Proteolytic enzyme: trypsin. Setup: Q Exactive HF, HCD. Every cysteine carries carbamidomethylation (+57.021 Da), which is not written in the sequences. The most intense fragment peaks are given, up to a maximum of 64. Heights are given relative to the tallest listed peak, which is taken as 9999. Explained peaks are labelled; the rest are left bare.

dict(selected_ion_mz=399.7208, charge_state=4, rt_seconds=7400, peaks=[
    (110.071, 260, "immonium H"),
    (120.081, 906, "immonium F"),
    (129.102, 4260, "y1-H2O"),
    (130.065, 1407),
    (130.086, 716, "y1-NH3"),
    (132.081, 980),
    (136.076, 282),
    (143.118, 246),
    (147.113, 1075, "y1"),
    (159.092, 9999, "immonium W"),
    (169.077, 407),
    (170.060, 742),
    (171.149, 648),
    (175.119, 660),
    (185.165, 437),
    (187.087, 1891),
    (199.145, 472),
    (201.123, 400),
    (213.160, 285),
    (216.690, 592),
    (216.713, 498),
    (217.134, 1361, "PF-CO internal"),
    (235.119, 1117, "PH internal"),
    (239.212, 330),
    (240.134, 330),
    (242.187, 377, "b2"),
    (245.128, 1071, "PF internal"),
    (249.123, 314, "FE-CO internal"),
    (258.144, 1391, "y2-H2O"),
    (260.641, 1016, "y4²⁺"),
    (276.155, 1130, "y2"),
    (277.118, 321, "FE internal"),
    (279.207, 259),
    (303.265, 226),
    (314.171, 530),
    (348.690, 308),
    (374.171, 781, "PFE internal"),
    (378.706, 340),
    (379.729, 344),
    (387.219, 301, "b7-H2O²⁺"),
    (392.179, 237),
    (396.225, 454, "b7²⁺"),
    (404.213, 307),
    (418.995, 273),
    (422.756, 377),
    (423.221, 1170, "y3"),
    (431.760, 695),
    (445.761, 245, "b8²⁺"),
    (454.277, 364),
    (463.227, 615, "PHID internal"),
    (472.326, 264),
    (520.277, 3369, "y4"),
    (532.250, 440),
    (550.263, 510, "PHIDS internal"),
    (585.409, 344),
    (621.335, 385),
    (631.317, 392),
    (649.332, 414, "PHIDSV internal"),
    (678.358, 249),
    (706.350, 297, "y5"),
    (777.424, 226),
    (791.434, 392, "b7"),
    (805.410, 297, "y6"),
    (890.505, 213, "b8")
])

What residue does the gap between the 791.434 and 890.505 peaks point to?
The peaks are 99.071 apart, matching valine (V) with residue mass 99.068.

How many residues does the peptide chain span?
13 residues long.

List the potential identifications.
IKPHIDSVWPFEK (confident)

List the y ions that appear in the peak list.
y1, y2, y3, y4, y5 and y6.